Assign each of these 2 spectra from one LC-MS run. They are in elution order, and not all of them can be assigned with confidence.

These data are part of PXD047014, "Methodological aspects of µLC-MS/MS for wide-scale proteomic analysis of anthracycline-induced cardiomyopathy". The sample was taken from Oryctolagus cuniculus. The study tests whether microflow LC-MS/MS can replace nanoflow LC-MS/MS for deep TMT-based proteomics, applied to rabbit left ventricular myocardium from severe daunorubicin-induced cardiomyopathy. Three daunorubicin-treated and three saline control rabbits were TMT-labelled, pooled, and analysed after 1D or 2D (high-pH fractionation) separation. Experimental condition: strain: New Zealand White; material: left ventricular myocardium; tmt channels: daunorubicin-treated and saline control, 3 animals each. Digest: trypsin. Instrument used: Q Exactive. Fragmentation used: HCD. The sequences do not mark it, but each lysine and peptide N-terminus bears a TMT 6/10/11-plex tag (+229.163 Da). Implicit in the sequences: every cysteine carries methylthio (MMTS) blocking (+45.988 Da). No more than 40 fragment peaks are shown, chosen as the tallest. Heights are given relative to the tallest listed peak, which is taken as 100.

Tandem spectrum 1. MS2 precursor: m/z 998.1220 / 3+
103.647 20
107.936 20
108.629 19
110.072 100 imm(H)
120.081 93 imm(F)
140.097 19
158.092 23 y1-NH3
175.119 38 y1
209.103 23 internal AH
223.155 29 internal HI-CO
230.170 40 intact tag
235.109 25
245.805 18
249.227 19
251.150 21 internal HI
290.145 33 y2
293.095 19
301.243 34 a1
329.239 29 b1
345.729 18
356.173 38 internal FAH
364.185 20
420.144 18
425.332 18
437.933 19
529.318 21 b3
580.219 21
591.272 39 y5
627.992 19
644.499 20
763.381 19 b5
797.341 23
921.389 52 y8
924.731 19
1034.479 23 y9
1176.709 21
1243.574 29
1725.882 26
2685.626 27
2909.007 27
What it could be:
1) VAESM(+15.99)SMGSDFDVFAHITNDTAEDR via the M+2 peak, 85%
2) other, 15%
Formula: C122[13C]4H193N32[15N]O47S2
Backbone bonds with an ion: 8 of 24

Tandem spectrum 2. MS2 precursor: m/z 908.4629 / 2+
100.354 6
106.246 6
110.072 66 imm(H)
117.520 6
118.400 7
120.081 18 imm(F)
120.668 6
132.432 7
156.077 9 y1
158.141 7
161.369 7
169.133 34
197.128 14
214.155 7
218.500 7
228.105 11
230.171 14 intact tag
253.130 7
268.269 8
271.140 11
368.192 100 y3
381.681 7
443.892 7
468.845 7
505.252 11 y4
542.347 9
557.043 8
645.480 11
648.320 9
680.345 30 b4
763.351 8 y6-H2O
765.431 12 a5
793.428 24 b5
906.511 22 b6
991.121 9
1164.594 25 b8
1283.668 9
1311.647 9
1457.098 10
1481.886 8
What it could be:
1) TYGEILEEFHP(+15.99)VH, 50%
2) TYGEILEEFHPVH(+15.99), 10%
3) other, 40%
The fragments leave the site open.